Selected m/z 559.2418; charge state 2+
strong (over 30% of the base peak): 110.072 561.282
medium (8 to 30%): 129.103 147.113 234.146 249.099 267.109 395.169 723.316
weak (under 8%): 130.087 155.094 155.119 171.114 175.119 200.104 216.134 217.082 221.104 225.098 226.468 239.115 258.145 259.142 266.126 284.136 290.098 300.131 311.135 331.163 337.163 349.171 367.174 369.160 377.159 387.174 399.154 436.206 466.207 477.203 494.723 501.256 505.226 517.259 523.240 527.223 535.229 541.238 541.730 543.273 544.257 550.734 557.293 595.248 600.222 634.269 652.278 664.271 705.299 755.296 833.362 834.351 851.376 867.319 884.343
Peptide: [Acetyl]-SHQAESSDSK
ID confidence: 99%
Precursor mass error: +0.6 ppm
Share of listed intensity explained: 60%
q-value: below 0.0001
Ion assignments:
110.072: imm. H
234.146: y2
129.103: y1-H2O
267.109: b2
395.169: b3
723.316: y7
249.099: b2-H2O
147.113: y1
130.087: y1-NH3
523.240: y5
466.207: b4
834.351: y8-NH3
851.376: y8
216.134: y2-H2O
266.126: internal HQ
595.248: b5
494.723: y9^2+
239.115: a2
884.343: b8
652.278: y6
367.174: a3
349.171: y3
833.362: y8-H2O
436.206: y4
867.319: b8-NH3
550.734: precursor-NH3^2+
664.271: b6-H2O
377.159: b3-H2O
634.269: y6-H2O
505.226: y5-H2O
705.299: y7-H2O
331.163: y3-H2O
290.098: internal SSD
200.104: internal QA
217.082: internal ES
337.163: internal HQA

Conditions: Proteins were proteolysed with trypsin. Fragmentation was carried out by HCD.